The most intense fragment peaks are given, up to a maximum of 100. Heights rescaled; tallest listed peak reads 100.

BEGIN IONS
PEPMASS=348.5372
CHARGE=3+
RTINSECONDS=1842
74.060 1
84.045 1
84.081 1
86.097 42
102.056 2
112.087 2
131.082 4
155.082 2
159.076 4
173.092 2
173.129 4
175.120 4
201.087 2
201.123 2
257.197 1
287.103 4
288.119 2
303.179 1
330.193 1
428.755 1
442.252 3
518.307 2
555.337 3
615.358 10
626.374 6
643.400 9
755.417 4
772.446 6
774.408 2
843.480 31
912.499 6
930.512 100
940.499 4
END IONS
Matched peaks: y1 (175.12) | y2 (303.18) | y5 (643.40) | y6 (772.45) | y7 (843.48) | y8 (930.51) | b2 (201.12) | y3-NH3 (442.25) | y4-NH3 (555.34) | y5-NH3 (626.37) | y6-NH3 (755.42) | y8-H2O (912.50) | a2 (173.13) | internal-SA-CO (131.08) | internal-SA (159.08) | internal-AE-CO (173.09) | internal-AE (201.09) | internal-SAE (288.12) | imm E-H2O (84.05) | imm L/I (86.10) | imm E (102.06) | imm R-NH3 (112.09)
Top candidate: LSAEAIRQR
Certainty: 0.99
Modifications: none | Molecular formula: C43H78N16O14 | Calculated monoisotopic mass: 1042.5883 Da | Precursor mass error: +1.4 ppm | Intensity explained: 89% | Bonds covered: 6 of 8 | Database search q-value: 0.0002 | Species: Homo sapiens | Measured neutral mass: 1042.590 Da | Order not fixed by the main ion series: A5-R7

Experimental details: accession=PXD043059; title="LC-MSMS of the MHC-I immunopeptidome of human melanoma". Material from Homo sapiens was analysed. The sample: extract: MHC class I immunoprecipitated peptides. No digest: the peptides were measured without adding a protease. The experiment used orbitrap as its mass spectrometer.